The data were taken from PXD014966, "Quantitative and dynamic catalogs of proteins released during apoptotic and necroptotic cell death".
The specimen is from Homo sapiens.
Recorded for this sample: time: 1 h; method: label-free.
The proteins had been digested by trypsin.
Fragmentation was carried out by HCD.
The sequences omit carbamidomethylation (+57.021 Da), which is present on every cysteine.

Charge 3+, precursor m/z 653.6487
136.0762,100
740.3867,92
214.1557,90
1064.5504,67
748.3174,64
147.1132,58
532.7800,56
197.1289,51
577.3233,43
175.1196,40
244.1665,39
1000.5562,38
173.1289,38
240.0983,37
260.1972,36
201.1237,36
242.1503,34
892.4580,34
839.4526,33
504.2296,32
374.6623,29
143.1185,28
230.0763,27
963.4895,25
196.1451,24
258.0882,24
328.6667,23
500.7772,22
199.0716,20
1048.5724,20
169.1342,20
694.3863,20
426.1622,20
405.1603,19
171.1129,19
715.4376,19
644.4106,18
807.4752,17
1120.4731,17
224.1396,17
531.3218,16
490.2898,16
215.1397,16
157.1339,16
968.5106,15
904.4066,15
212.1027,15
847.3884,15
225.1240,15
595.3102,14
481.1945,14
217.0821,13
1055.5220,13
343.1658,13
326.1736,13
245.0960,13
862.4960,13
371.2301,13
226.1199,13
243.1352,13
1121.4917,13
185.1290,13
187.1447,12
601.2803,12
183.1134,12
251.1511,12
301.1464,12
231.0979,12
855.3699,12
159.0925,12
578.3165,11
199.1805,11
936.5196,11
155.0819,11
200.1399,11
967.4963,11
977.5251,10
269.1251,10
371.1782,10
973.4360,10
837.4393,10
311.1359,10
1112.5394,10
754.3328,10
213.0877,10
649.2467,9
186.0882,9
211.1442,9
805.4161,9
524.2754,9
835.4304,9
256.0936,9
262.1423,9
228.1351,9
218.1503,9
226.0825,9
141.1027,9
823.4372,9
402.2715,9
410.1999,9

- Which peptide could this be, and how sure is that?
  VPFCPM[+15.9949]VGSEVYSTEIK [0.98]

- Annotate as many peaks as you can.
  136.08 is imm(Y); 147.11 is y1; 169.13 is a2; 197.13 is b2; 260.20 is y2; 371.23 is y3-H2O; 405.16 is internal-PFC; 481.19 is internal-YSTE; 490.29 is y4; 504.23 is b4; 577.32 is y5; 601.28 is b5; 649.25 is internal-PFCPM[+15.9949]; 740.39 is y6; 748.32 is b6; 839.45 is y7; 847.39 is b7; 904.41 is b8; 968.51 is y8; 973.44 is b9-H2O; 1055.52 is y9; 1112.54 is y10; 1120.47 is b10